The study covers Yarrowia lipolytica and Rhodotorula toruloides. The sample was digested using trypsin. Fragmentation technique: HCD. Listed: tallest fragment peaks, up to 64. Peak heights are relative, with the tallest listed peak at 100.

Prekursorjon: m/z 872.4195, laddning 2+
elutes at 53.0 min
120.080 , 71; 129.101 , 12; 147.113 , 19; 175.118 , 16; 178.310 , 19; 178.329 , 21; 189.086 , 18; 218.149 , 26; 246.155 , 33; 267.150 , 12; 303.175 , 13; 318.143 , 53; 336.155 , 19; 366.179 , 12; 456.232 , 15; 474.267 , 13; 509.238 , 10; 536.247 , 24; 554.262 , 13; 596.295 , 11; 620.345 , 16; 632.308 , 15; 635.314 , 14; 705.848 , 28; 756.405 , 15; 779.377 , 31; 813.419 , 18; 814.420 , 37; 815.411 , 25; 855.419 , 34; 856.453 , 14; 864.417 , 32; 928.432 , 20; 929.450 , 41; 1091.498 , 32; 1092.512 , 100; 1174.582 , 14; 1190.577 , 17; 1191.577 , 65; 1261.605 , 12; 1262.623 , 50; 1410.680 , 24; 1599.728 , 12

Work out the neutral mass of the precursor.
1742.824 Da, found by subtracting 1.00728 from the m/z and multiplying the difference by 2.

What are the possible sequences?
{"TSFFAVYDGHGGSTVAK": "99%"}

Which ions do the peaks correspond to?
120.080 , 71 immonium F; 129.101 , 12 y1-18; 147.113 , 19 y1; 175.118 , 16 ?; 178.310 , 19 ?; 178.329 , 21 ?; 189.086 , 18 b2; 218.149 , 26 y2; 246.155 , 33 ?; 267.150 , 12 ?; 303.175 , 13 ?; 318.143 , 53 b3-18; 336.155 , 19 b3; 366.179 , 12 internal FFA; 456.232 , 15 ?; 474.267 , 13 ?; 509.238 , 10 ?; 536.247 , 24 b5-18; 554.262 , 13 b5; 596.295 , 11 ?; 620.345 , 16 ?; 632.308 , 15 ?; 635.314 , 14 b6-18; 705.848 , 28 ?; 756.405 , 15 y8; 779.377 , 31 ?; 813.419 , 18 y9; 814.420 , 37 ?; 815.411 , 25 ?; 855.419 , 34 ?; 856.453 , 14 ?; 864.417 , 32 ?; 928.432 , 20 y10; 929.450 , 41 ?; 1091.498 , 32 y11; 1092.512 , 100 ?; 1174.582 , 14 ?; 1190.577 , 17 y12; 1191.577 , 65 ?; 1261.605 , 12 y13; 1262.623 , 50 ?; 1410.680 , 24 ?; 1599.728 , 12 ?